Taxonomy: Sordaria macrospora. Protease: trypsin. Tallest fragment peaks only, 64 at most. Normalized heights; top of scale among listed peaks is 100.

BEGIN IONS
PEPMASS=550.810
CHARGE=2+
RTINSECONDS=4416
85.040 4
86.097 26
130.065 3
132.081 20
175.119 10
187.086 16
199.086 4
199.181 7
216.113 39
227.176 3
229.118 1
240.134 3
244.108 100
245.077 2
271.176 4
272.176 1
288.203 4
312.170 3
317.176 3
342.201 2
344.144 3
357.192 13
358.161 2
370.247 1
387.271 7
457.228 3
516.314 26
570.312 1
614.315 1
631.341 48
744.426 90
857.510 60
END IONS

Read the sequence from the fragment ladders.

Precursor at m/z 550.810 and 2+, hence neutral mass 1099.605 Da.

Here is the y series, read from the C-terminus and starting from water plus a proton (19.018):
y1 175.119: +156.101 = R
y2 288.203: +113.084 = L/I
y3 387.271: +99.068 = V
y4 516.314: +129.043 = E
y5 631.341: +115.027 = D
y6 744.426: +113.085 = L/I
y7 857.510: +113.084 = L/I
From the last y ion to the whole peptide (MH+): 243.10 = a gap that could be D + K, or D + Q, or E + N, or G + W

b series (read from the N-terminus; start 1.007, a proton):
b2 244.108: +243.101 = a gap that could be D + Q, or E + N, or G + W
b3 357.192: +113.084 = L/I

Sequence with mass gaps: [gap 243.101]LLDEVLR. Each L may be isoleucine.

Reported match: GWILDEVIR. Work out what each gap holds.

Gap 243.101 -> GW (243.101)
Peptide mass: 1099.603 Da (calculated).

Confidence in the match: 99%
Fragment ions:
175.119 → y1
288.203 → y2
387.271 → y3
516.314 → y4
631.341 → y5
744.426 → y6
857.510 → y7
244.108 → b2
357.192 → b3
271.176 → y2-NH3
370.247 → y3-NH3
614.315 → y5-NH3
216.113 → a2
199.181 → int(IL-CO)
227.176 → int(IL)
229.118 → int(LD)
245.077 → int(DE)
342.201 → int(ILD)
344.144 → int(DEV)
358.161 → int(LDE)
457.228 → int(LDEV)
86.097 → immonium L/I